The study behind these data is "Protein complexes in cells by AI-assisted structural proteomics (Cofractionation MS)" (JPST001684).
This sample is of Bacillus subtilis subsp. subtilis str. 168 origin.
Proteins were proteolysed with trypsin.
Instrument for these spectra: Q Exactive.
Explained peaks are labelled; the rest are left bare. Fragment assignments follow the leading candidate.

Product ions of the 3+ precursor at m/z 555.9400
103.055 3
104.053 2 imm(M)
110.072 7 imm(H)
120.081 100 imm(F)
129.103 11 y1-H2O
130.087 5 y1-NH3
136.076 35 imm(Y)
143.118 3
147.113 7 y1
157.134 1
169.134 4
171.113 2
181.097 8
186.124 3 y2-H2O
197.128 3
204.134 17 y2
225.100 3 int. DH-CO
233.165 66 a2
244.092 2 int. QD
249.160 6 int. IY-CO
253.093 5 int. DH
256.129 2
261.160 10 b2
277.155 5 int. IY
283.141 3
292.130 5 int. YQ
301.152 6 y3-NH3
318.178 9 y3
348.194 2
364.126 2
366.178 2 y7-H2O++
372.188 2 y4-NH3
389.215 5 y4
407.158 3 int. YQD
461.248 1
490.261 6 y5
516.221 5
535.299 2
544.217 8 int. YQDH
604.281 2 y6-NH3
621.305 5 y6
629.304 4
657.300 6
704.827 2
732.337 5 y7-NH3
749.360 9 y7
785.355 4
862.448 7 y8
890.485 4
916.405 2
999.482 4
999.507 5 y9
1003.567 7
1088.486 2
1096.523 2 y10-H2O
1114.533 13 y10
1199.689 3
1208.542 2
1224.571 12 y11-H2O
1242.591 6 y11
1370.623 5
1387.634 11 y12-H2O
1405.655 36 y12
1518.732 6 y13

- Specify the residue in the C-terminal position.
  K, that is, lysine.

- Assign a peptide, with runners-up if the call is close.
  #1 FIYQDHIQMTANGK (99%)

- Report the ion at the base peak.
  That peak, m/z 120.081, is imm(F): the immonium ion of phenylalanine.